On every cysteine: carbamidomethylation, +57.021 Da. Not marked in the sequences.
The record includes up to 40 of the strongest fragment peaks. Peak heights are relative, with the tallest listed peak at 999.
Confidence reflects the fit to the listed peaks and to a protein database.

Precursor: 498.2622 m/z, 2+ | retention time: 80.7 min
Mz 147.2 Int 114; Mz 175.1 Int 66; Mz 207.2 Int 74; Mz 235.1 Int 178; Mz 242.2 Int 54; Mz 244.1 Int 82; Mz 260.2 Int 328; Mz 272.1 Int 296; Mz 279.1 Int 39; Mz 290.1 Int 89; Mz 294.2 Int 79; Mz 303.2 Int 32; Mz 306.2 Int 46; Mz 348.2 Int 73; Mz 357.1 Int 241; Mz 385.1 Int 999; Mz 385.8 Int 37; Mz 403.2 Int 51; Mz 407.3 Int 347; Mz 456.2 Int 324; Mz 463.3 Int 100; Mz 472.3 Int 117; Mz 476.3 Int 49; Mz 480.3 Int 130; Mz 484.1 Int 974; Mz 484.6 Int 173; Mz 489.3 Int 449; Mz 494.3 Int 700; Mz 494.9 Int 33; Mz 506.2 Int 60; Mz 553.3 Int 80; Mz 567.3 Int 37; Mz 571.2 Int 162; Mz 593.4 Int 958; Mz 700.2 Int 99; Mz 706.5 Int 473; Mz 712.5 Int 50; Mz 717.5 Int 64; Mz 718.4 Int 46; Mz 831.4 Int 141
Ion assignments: 147.2 y1, 260.2 y2, 407.3 y3, 494.3 y4, 593.4 y5, 706.5 y6, 290.1 b2, 403.2 b3, 242.2 y2-H2O, 476.3 y4-H2O, 272.1 b2-H2O, 385.1 b3-H2O, 571.2 b5-H2O, 831.4 b7-H2O, 489.3 precursor-H2O^2
Suggested sequence: ECIVSFIK
ID confidence: 0.99
Other contenders: n/a
Modifications: only the fixed ones | Formula: C45H74N10O13S | Calculated monoisotopic mass: 994.5158 Da | Error: -5.9 ppm | Matched intensity: 62% | Backbone bonds with an ion: 6 of 7 | Neutral mass: 994.510 Da | Order taken from the database: E1-C2

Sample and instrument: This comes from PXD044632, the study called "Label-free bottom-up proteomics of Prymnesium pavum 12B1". Sample species: Prymnesium parvum. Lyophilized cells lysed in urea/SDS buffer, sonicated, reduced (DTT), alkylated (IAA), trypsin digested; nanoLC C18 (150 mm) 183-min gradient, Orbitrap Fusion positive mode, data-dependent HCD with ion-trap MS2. Conditions of this sample: strain: 12B1; material: lyophilized cell pellet; extract: tryptic peptides (urea/SDS lysate). Cleaved with trypsin. Spectra were acquired by CID fragmentation; the instrument was Orbitrap Fusion. Fragments were measured at unit resolution, so match them within 0.5 m/z.